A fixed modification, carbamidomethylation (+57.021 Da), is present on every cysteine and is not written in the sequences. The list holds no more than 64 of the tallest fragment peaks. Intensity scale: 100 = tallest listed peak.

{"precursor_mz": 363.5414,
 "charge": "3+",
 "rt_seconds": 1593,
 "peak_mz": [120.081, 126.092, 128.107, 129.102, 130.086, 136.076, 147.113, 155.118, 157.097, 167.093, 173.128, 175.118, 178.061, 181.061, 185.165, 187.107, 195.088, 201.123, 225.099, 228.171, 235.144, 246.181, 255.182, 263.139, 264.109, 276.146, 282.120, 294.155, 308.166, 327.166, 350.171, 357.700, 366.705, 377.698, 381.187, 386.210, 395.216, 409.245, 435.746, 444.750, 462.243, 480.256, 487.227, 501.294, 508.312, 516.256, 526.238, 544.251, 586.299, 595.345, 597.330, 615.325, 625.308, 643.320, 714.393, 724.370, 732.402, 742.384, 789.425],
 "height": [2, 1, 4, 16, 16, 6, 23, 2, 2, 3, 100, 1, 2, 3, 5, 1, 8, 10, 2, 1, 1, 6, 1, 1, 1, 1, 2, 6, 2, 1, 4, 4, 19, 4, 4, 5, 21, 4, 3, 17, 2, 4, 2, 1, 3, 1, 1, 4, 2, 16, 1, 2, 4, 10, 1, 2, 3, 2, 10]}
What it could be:
#1 SLVGHSVYVK (0.99)
Elemental formula: C50H81N13O14 | Bonds covered: 9 of 9 | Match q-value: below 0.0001 | Protein match: Complement component c3b, tandem duplicate 1 (LOC127354096, A0A8C4GSL5) | Location: 343-352 | Precursor neutral mass: 1087.602 Da | Residues whose order the peaks leave open: none
Fragment assignments:
m/z 129.102: y_1-18
m/z 130.086: y_1-17
m/z 136.076: imm. Y
m/z 147.113: y_1
m/z 157.097: internal VG
m/z 167.093: internal GH-28
m/z 173.128: a_2
m/z 187.107: internal SV
m/z 195.088: internal GH
m/z 201.123: b_2
m/z 225.099: internal HS
m/z 228.171: y_2-18
m/z 235.144: internal VY-28
m/z 246.181: y_2
m/z 263.139: internal VY
m/z 264.109: internal GHS-18
m/z 282.120: internal GHS
m/z 294.155: internal VGH
m/z 350.171: internal SVY
m/z 357.700: y_6-18^2+
m/z 366.705: y_6^2+
m/z 381.187: internal VGHS
m/z 386.210: y_7-18^2+
m/z 395.216: y_7^2+
m/z 409.245: y_3
m/z 435.746: y_8-18^2+
m/z 444.750: y_8^2+
m/z 487.227: internal HSVY
m/z 501.294: y_9^2+
m/z 508.312: y_4
m/z 595.345: y_5
m/z 714.393: y_6-18
m/z 732.402: y_6
m/z 789.425: y_7

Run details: The sample was obtained from Dicentrarchus labrax. Sample details: material: blood serum. Enzymatic digestion was performed using trypsin. Tandem mass spectra were obtained on Orbitrap Exploris 480.